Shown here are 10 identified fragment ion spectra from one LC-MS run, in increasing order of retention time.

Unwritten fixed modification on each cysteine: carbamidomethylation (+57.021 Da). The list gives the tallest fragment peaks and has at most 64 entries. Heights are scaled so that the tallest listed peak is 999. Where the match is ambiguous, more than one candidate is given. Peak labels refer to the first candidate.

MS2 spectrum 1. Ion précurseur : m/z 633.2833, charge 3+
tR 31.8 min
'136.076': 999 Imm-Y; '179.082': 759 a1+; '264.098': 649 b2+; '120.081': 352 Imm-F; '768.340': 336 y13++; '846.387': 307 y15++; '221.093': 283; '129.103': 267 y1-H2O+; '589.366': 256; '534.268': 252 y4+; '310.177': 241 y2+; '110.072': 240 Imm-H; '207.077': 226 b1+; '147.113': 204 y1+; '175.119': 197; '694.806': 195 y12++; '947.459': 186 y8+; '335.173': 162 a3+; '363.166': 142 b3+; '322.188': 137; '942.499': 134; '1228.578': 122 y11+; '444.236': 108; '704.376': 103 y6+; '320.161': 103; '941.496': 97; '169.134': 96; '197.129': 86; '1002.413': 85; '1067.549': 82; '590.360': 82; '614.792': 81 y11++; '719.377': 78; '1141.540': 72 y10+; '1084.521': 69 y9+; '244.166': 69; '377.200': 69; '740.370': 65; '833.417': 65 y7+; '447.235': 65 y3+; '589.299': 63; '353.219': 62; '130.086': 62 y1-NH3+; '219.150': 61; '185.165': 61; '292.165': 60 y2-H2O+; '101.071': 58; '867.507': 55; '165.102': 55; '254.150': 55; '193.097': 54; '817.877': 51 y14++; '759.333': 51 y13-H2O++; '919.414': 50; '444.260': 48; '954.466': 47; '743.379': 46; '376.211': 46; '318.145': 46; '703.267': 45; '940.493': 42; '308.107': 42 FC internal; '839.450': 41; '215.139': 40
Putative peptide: [Carbamyl]-YGVFCSGHNEAVSHYK 0.99
Share of listed intensity explained: 68%; Source protein: Rho guanine nucleotide exchange factor 18 (ARHGEF18, Q6ZSZ5); Location: 550-565; Protein's organism: Homo sapiens; Order not shown by the fragments: A11-V12

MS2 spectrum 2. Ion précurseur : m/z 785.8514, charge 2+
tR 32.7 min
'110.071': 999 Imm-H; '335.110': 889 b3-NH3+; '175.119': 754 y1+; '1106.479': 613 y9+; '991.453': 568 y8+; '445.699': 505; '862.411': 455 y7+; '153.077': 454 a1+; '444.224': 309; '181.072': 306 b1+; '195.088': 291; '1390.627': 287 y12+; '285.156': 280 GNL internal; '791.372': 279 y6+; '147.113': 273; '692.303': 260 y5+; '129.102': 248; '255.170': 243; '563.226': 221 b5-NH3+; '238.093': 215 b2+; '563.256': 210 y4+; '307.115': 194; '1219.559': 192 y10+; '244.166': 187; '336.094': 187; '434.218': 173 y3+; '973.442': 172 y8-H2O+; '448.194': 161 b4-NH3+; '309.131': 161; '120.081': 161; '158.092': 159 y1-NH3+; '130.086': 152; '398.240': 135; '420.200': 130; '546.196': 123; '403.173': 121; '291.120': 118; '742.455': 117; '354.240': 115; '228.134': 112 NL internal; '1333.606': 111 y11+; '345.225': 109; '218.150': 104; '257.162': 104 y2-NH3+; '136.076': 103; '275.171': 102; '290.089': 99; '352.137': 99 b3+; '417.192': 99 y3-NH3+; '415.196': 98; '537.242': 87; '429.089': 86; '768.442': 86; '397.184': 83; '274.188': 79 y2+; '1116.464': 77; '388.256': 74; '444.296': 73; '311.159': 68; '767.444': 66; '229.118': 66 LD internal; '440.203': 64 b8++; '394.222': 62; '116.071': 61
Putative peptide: [Carbamyl]-HGNLDEAVEECVR 0.99
Share of listed intensity explained: 62%; Source protein: E3 ubiquitin-protein ligase RNF31 (RNF31, Q96EP0); Location: 562-574; Protein's organism: Homo sapiens; Order not shown by the fragments: none

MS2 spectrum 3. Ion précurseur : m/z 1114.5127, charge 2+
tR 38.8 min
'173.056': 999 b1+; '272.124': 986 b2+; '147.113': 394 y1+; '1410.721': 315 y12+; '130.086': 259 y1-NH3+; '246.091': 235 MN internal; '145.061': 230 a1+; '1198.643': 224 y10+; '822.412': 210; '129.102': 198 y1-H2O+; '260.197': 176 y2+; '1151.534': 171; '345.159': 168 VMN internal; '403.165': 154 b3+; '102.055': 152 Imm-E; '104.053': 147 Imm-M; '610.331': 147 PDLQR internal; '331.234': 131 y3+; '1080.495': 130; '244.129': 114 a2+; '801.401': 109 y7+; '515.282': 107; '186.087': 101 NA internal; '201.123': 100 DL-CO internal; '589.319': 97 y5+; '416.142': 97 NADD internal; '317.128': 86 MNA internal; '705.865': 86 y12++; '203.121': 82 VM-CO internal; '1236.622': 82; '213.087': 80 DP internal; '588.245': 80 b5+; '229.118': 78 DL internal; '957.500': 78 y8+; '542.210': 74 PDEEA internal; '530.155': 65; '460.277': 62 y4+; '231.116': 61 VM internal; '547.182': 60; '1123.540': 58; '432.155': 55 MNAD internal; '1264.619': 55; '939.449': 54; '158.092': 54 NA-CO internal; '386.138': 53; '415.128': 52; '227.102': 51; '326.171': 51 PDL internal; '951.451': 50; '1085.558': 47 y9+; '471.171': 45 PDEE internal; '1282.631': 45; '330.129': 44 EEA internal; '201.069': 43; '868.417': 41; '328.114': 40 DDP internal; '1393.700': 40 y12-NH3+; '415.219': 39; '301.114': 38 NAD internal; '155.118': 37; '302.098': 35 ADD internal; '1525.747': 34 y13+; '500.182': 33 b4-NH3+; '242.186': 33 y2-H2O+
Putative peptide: [Carbamyl]-EVMNADDPDLQRPDEEAIK 0.99
Share of listed intensity explained: 83%; Source protein: SNW domain-containing protein 1 (SNW1, Q13573); Location: 123-141; Protein's organism: Homo sapiens; Order not shown by the fragments: N4-A5, P8-D9, P13-D14

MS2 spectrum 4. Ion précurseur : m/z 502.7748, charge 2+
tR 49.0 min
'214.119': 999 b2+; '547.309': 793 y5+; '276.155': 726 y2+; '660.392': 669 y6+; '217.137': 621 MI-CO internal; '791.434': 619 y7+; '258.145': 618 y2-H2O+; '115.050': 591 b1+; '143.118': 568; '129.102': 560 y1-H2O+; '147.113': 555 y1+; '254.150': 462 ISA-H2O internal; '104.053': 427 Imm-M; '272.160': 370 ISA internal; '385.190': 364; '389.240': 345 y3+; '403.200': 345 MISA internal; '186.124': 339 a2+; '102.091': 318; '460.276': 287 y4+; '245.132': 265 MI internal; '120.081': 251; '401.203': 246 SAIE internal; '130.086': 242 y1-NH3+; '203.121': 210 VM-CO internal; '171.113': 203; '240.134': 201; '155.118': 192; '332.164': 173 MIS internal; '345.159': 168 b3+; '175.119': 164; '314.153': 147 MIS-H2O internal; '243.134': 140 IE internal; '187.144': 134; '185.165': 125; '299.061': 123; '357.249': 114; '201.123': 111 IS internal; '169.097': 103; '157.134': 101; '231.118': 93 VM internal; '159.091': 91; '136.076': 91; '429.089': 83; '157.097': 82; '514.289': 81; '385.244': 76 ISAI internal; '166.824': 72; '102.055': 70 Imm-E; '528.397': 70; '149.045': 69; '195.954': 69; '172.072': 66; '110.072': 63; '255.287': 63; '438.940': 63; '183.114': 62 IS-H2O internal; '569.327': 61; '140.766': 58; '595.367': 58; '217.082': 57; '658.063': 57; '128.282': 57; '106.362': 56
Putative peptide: [Carbamyl]-AVMISAIEK 0.99
Share of listed intensity explained: 72%; Source protein: Splicing factor 3B subunit 3 (SF3B3, Q15393); Location: 129-137; Protein's organism: Homo sapiens; Order not shown by the fragments: none

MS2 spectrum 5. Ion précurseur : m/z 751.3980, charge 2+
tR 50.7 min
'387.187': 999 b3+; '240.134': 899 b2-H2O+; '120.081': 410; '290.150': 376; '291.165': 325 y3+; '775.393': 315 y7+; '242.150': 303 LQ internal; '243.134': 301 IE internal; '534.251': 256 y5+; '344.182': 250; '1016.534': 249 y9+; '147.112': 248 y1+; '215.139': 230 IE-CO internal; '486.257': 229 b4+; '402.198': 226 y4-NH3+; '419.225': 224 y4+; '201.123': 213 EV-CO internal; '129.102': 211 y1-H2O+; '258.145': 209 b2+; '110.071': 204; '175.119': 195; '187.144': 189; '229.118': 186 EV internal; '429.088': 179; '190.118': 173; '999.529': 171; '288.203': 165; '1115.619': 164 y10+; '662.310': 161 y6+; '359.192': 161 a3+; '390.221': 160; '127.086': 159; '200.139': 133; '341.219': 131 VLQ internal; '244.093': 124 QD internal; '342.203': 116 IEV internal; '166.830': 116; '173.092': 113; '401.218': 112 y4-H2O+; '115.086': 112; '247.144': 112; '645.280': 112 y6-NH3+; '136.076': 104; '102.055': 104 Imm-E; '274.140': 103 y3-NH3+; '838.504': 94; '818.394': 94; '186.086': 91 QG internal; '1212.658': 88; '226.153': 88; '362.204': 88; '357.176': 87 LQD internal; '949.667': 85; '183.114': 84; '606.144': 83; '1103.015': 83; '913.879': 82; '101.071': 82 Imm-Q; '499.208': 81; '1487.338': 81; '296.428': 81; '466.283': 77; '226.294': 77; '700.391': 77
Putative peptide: [Carbamyl]-TIEVLQLQDQGSK 0.99
Share of listed intensity explained: 61%; Source protein: Large ribosomal subunit protein mL48 (MRPL48, Q96GC5); Location: 131-143; Protein's organism: Homo sapiens; Order not shown by the fragments: T1-I2, L5-Q6, G11-S12

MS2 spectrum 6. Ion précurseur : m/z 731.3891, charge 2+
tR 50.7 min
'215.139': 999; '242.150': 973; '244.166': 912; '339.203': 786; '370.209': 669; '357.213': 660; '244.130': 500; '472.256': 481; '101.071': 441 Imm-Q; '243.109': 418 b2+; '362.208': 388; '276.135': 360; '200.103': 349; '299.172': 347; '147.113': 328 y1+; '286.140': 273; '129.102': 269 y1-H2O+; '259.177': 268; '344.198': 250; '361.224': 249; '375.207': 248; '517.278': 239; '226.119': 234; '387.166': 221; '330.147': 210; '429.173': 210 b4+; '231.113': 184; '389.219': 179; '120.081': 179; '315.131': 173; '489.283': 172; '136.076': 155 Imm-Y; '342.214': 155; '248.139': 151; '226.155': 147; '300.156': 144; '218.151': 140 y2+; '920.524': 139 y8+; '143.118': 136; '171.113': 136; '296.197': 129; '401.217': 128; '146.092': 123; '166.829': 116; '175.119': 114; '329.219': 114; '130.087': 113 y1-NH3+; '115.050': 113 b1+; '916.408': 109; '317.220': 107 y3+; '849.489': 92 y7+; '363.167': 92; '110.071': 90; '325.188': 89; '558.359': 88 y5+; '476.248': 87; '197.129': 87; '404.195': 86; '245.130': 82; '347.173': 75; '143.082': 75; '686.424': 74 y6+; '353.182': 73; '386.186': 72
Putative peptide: [Carbamyl]-AQADLAYQLQVAK 0.90
Share of listed intensity explained: 17%; Source protein: Flotillin-1 (FLOT1, O75955); Location: 232-244; Protein's organism: Homo sapiens; Order not shown by the fragments: A3-D4, L9-Q10

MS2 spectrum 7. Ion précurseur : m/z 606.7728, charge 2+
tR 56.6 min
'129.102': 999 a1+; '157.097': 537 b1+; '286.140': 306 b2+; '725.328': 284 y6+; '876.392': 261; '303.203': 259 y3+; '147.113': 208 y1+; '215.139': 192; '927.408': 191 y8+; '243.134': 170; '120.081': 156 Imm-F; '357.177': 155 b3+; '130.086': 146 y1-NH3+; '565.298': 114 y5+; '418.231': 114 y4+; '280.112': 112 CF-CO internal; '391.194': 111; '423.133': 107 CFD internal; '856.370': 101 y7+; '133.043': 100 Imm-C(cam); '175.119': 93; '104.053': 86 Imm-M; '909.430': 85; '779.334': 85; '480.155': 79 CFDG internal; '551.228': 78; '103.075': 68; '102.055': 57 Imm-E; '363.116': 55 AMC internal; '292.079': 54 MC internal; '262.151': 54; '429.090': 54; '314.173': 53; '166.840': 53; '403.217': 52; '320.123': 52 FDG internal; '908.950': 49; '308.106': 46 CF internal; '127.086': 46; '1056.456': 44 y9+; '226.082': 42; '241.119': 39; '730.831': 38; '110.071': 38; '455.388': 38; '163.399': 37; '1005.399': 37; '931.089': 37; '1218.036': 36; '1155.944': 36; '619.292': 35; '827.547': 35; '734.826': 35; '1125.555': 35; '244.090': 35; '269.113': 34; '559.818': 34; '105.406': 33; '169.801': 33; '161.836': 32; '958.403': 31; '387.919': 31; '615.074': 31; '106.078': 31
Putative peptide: [Carbamyl]-LEAMCFDGVK 0.99
Share of listed intensity explained: 65%; Source protein: Eukaryotic translation initiation factor 1A, X-chromosomal (EIF1AX, P47813); Location: 47-56; Protein's organism: Homo sapiens; Order not shown by the fragments: G8-V9

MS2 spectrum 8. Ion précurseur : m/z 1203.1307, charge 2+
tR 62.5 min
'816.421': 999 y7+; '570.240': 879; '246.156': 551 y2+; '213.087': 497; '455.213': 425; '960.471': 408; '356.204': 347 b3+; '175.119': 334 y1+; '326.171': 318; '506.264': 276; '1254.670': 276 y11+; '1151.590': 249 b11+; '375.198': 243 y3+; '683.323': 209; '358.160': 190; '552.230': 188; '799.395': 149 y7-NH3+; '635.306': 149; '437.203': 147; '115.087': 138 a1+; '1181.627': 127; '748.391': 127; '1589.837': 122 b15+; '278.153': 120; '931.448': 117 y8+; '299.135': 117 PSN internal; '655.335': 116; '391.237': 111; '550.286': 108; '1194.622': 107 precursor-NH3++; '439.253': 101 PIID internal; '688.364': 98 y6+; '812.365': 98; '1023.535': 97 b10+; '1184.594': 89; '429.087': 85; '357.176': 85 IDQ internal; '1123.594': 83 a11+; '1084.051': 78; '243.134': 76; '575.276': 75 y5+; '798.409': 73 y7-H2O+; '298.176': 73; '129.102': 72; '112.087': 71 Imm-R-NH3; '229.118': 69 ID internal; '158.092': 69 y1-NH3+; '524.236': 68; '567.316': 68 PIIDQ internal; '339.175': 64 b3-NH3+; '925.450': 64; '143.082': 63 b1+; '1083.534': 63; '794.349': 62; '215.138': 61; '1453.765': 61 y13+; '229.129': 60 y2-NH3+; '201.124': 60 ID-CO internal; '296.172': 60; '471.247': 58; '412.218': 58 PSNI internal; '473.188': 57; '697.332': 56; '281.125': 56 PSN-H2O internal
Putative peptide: [Carbamyl]-VGRPSNIGQAQPIIDQLAEEAR 0.99
Share of listed intensity explained: 48%; Source protein: Poly(U)-binding-splicing factor PUF60 (PUF60, Q9UHX1); Location: 202-223; Protein's organism: Homo sapiens; Order not shown by the fragments: G2-R3, P4-Q9, P12-I14, A18-E19

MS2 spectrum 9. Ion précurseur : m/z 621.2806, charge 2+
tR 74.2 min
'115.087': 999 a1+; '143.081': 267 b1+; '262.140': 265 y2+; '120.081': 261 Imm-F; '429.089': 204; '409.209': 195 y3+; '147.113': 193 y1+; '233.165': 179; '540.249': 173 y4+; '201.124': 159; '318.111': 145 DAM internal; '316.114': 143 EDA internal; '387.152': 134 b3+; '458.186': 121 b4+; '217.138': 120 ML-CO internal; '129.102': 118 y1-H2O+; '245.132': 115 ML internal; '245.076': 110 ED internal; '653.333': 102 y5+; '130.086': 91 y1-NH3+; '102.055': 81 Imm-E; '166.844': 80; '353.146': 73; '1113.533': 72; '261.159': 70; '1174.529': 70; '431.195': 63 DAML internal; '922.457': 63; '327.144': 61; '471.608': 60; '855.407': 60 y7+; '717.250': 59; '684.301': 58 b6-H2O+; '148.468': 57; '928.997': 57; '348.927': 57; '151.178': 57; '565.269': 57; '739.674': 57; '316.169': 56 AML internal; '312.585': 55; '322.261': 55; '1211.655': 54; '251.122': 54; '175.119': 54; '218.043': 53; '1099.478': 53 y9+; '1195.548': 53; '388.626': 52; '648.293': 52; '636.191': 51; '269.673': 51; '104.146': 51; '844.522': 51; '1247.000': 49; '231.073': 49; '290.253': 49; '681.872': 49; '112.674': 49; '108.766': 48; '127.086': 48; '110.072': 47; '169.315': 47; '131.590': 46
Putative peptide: [Carbamyl]-VEDAMLMFDK 0.99
Share of listed intensity explained: 60%; Source protein: RNA-binding protein Musashi homolog 2 (MSI2, Q96DH6); Location: 136-145; Protein's organism: Homo sapiens; Order not shown by the fragments: E2-D3

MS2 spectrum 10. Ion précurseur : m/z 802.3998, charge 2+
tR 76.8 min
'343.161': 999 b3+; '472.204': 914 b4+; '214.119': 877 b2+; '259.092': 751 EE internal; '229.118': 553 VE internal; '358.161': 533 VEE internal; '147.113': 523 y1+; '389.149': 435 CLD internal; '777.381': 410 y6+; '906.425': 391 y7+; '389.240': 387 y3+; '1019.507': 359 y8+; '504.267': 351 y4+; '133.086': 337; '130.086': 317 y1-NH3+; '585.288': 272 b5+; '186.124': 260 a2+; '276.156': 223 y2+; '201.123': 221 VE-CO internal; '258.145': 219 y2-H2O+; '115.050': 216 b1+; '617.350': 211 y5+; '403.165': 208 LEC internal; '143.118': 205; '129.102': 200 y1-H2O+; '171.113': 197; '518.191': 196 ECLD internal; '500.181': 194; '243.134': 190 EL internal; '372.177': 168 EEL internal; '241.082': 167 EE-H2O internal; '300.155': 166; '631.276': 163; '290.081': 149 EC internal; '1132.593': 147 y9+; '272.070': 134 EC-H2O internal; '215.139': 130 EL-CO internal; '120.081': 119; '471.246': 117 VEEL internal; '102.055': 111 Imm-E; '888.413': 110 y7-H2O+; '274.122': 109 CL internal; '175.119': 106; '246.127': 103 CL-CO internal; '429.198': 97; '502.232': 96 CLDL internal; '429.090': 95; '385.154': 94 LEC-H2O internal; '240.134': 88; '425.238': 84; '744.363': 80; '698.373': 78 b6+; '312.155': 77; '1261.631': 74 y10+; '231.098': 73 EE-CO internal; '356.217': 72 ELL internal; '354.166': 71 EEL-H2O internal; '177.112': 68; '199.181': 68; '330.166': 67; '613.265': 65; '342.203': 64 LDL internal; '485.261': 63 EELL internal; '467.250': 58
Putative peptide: [Carbamyl]-AVEELLECLDLEK 0.99
Share of listed intensity explained: 84%; Source protein: Unconventional myosin-XVIIIa (MYO18A, Q92614); Location: 1148-1160; Protein's organism: Homo sapiens; Order not shown by the fragments: none

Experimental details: The sample originates from Homo sapiens. The proteins were cleaved with trypsin. Fragmentation method: HCD.